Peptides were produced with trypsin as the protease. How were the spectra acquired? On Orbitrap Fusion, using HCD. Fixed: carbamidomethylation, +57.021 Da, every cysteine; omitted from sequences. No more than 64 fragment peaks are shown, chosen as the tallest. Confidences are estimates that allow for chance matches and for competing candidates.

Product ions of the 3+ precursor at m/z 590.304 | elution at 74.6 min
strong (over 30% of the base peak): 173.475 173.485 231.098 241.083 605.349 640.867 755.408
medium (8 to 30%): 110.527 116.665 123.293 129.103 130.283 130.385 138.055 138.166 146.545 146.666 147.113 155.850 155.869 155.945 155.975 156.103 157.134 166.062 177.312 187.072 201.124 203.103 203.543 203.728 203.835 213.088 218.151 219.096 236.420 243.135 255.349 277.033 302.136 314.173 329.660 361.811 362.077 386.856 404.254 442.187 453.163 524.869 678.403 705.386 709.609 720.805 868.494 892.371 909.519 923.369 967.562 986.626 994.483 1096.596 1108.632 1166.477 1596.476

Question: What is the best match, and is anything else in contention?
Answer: EETEALEVLHDVSVAK
Confidence in the match: 99%
Also possible: n/a

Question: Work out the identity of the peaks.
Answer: 129.103 = y1-H2O, 147.113 = y1, 201.124 = y2-NH3, 218.151 = y2, 231.098 = a2, 241.083 = b2-H2O, 302.136 = internal TEA, 314.173 = internal EAL, 404.254 = y4, 605.349 = y11^2, 640.867 = y12^2, 705.386 = y13^2, 755.408 = y7, 868.494 = y8, 967.562 = y9, 1096.596 = y10

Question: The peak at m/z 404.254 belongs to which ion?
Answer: The ion at m/z 404.254 is y4, corresponding to the last 4 residues (SVAK), charge 1+.

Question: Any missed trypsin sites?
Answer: Count: 0.

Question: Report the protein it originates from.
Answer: Aspartokinase (DVU_1913, Q72AS8), residues 326 to 341.

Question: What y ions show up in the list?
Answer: y1, y2, y4, y7, y8, y9, y10, y11, y12 and y13.